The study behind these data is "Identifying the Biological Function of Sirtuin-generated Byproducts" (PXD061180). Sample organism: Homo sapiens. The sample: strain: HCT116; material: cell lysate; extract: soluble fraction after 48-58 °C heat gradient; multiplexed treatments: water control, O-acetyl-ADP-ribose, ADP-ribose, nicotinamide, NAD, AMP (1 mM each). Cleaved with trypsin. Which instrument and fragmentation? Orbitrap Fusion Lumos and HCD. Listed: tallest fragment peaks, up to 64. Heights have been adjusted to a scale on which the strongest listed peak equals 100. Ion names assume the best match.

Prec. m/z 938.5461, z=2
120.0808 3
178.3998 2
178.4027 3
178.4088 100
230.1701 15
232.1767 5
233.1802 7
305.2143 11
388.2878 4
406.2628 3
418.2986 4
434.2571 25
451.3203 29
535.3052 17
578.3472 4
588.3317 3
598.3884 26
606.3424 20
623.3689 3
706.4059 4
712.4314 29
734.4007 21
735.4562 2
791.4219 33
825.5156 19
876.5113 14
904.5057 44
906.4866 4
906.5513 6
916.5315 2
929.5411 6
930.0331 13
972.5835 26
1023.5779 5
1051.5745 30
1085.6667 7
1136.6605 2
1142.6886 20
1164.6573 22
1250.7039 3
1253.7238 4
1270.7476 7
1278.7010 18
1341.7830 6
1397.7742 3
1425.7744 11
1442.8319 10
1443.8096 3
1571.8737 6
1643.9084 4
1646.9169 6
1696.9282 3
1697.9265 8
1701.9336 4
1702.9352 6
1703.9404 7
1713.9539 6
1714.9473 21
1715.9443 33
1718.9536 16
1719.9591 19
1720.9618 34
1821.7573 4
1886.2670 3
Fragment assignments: y1+ +K(+304.21) (451.3203), y2+ +F (598.3884), y3+ +N (712.4314), y4+ +L (825.5156), y5+ +F (972.5835), y6+ +I (1085.6667), y7+ +G (1142.6886), y8+ +Q (1270.7476), y9+ +A (1341.7830), y10+ +T (1442.8319), b1+ +(+304.21)-E (434.2571), b2+ +T (535.3052), b3+ +A (606.3424), b4+ +Q (734.4007), b5+ +G (791.4219), b6+ +I (904.5057), b7+ +F (1051.5745), b8+ +L (1164.6573), b9+ +N (1278.7010), b10+ +F (1425.7744), y8-NH3+ (1253.7238), b3-H2O+ (588.3317), a1+ (406.2628), a3+ (578.3472), a4+ (706.4059), a6+ (876.5113), a7+ (1023.5779), a8+ (1136.6605), a9+ (1250.7039), a10+ (1397.7742), parent-H2O++ (929.5411), parent-NH3++ (930.0331), imm F (120.0808), intact tag (305.2143)
What it could be:
1. (+304.21)-ETAQGIFLNFK(+304.21): 99%
Modified residues: a TMTpro tag on the N-terminus and a TMTpro tag on K11; Calculated monoisotopic mass: 1875.0751 Da; Precursor mass error: +1.3 ppm; Cleavages seen: 10 of 10; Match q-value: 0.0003; Protein: Glycine--tRNA ligase (GARS1, P41250); Position in protein: 299-309; Species: Homo sapiens; Peptide ends: one end was not made by the enzyme; Residues whose order the peaks leave open: none